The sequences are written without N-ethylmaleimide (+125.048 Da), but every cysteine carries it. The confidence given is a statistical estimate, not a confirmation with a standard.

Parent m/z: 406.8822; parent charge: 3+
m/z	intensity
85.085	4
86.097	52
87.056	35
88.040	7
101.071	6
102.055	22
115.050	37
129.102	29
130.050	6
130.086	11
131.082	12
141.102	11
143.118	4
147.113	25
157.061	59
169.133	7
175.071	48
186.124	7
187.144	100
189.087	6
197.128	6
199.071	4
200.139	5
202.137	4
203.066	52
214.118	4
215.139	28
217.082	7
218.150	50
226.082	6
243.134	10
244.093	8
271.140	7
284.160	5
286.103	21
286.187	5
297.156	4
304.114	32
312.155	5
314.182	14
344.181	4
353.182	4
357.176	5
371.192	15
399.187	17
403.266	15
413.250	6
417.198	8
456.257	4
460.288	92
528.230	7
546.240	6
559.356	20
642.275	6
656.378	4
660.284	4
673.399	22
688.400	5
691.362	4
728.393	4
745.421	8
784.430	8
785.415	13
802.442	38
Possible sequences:
1. SDTIENVK(gg)AK - 99%
Modifications: a diglycine remnant of ubiquitin on K8; Formula: C50H87N15O20; Matched intensity: 79%; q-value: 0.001; Neutral mass: 1217.625 Da; Order not fixed by the main ion series: S1-D2
Marked peaks:
86.097 L/I immonium
87.056 N immonium
88.040 D immonium
102.055 E immonium
129.102 y1-H2O
130.086 y1-NH3
147.113 y1
175.071 a2
186.124 NV-CO internal
187.144 TI-CO internal
189.087 DT-CO internal
197.128 TI-H2O internal
199.071 DT-H2O internal
200.139 y2-H2O
203.066 b2
214.118 NV internal
215.139 TI internal
217.082 DT internal
218.150 y2
226.082 EN-H2O internal
243.134 IE internal
244.093 EN internal
286.103 b3-H2O
286.187 K(gg)A-CO internal
304.114 b3
314.182 K(gg)A internal
344.181 TIE internal
357.176 IEN internal
399.187 b4-H2O
413.250 VK(gg)A internal
417.198 b4
456.257 NVK(gg) internal
460.288 y3
528.230 b5-H2O
546.240 b5
559.356 y4
642.275 b6-H2O
656.378 y5-NH3
660.284 b6
673.399 y5
784.430 y6-H2O
785.415 y6-NH3
802.442 y6

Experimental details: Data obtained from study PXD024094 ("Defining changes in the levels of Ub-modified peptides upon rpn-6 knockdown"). Origin (species): Caenorhabditis elegans. Sample details: material: whole worms; genotype: wild type; time: day 5 of adulthood; extract: diGly (K-ε-GG) peptide enrichment; treatment: rpn-6 RNAi. Digestion of the proteins employed trypsin. Fragmentation: HCD; instrument: Q Exactive HF.